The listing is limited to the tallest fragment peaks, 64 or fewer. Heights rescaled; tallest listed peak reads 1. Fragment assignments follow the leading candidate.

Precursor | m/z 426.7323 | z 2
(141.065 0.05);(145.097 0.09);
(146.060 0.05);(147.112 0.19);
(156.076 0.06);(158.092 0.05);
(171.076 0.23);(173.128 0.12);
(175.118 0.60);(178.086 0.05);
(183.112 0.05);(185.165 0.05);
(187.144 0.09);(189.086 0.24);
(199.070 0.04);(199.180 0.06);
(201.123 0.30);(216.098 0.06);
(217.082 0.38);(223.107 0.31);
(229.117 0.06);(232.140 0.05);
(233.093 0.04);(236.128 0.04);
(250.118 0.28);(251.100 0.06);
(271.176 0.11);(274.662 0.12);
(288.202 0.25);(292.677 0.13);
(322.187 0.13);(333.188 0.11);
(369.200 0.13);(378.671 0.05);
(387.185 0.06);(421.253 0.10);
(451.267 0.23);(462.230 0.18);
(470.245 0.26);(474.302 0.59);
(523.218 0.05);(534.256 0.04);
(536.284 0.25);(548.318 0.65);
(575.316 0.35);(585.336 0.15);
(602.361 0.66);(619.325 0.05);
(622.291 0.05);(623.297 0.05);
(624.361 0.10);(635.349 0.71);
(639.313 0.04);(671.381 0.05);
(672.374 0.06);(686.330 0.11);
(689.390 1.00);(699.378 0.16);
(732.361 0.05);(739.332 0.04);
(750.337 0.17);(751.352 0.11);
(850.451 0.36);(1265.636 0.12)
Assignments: 158.092 -> y(1)-NH3 | 175.118 -> y(1) | 223.107 -> a(2) | 233.093 -> b(2)-H2O | 251.100 -> b(2) | 271.176 -> y(2)-NH3 | 288.202 -> y(2) | 292.677 -> y(5)-H2O(2+) | 474.302 -> y(4) | 585.336 -> y(5)-NH3 | 602.361 -> y(5) | 671.381 -> y(6)-H2O | 689.390 -> y(6)
Possible peptides: {"YSQSVIR": "very strong, 99%"}
PTMs: none; Monoisotopic mass: 851.4501 Da; Precursor error: -0.1 ppm; Cleavages seen: 5 of 6; Source protein: Glutamine and serine-rich protein 1 (QSER1, Q2KHR3); Protein positions: 606-612; Taxon: Homo sapiens; Neutral mass: 851.450 Da; Stretches of unproven order: S4-V5

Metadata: The sample was sourced from Homo sapiens. Sample details: strain: HCT116; material: cells; treatment: doxorubicin and biotin; dose: doxorubicin 1 µM; biotin 50 µM; time: 24 h; medium: McCoy's 5A with dialyzed FBS; extract: streptavidin enrichment of biotinylated proteins. Digestion enzyme: trypsin. The measurements were made on Q Exactive. These are deconvoluted peaks, so an ion of higher charge, the precursor included, can appear at its 1+ m/z.